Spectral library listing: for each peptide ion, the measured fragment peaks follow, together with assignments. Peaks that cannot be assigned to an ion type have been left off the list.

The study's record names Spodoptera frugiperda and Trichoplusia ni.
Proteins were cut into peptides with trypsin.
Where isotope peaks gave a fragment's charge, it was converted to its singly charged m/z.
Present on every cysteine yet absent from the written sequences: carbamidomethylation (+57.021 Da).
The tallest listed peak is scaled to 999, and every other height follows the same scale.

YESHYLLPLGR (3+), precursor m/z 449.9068
136.0760 548 immonium Y
175.1190 116 y1+
183.1502 152 int LP-CO
211.1445 82 int LP
221.6428 148 y4++
225.0980 45 int SH
232.1411 83 y2+
265.1187 28 a2+
340.6404 28 b5++
345.2256 162 y3+
388.1624 86 int SHY
424.2686 39 y4-H2O+
425.2552 37 y4-NH3+
442.2779 999 y4+
489.2123 33 a4+
517.2041 150 b4+
555.3605 140 y5+
652.2737 130 a5+
668.4466 103 y6+
680.2692 185 b5+
765.3580 73 a6+
793.3480 214 b6+
831.5089 154 y7+
Confidence: almost certain, 99%

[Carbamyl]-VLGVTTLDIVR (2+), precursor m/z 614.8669
143.0815 202 b1+
175.1185 47 y1+
256.1657 228 b2+
313.1880 392 b3+
387.2675 55 y3+
716.4316 241 y6+
817.4789 999 y7+
916.5565 141 y8+
973.5740 630 y9+
1086.6471 277 y10+
Confidence: highly likely, 85%

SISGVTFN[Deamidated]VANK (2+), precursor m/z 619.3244
129.1022 39 y1-H2O+
130.0864 36 y1-NH3+
147.1125 53 y1+
173.1287 999 a2+
201.1237 289 b2+
244.1292 55 y2-NH3+
261.1553 46 y2+
327.1678 114 b4-H2O+
332.1931 105 y3+
345.1755 64 b4+
364.1525 50 int TFN[Deamidated]
431.2640 45 y4+
546.2852 44 y5+
693.3580 142 y6+
794.4029 419 y7+
893.4620 33 y8+
950.4937 45 y9+
1037.5234 712 y10+
Confidence: almost certain, 99%

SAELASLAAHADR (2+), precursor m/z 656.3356
131.0815 68 a2+
159.0768 258 b2+
175.1190 172 y1+
288.1189 464 b3+
314.1701 69 int AEL
361.1837 59 y3+
373.2069 41 a4+
401.2053 61 b4+
498.2398 71 y4+
569.2802 208 y5+
640.3201 520 y6+
647.3320 81 precursor-H2O++
735.3885 47 y7-H2O+
753.3999 196 y7+
840.4334 902 y8+
893.4628 58 y9-H2O+
911.4705 999 y9+
1024.5508 372 y10+
Confidence: almost certain, 99%